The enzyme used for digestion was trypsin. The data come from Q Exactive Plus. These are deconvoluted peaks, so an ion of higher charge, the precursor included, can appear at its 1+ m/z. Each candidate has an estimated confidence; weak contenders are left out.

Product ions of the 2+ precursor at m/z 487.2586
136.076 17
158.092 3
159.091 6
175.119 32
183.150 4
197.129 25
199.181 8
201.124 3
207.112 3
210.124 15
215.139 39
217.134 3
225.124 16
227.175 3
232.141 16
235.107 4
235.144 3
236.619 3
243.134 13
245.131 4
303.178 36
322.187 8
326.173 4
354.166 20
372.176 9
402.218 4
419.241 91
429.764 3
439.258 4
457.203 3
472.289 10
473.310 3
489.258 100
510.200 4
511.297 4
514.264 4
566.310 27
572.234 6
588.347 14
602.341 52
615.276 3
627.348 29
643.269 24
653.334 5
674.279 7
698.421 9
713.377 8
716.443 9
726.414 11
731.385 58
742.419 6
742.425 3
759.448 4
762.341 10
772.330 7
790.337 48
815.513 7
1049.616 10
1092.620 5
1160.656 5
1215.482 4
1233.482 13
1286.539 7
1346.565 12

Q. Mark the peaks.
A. 175.119 y1; 232.141 y2; 303.178 y3; 489.258 y4; 245.131 y4²⁺; 602.341 y5; 731.385 y6; 243.134 b2; 372.176 b3; 158.092 y1-NH3; 236.619 y4-NH3²⁺; 713.377 y6-H2O; 225.124 b2-H2O; 354.166 b3-H2O; 653.334 b5-H2O; 215.139 a2; 159.091 imm(W)

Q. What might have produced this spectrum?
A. ELEIWAGR (99%)

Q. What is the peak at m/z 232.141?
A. The peak at m/z 232.141 is y2: the last 2 residues (GR), charge 1+.

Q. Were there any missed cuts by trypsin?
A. It has none.

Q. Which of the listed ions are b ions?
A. b2 and b3.

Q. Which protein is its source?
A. Phosphofructokinase (fruK, A0ABD0BNB2), residues 190 to 197.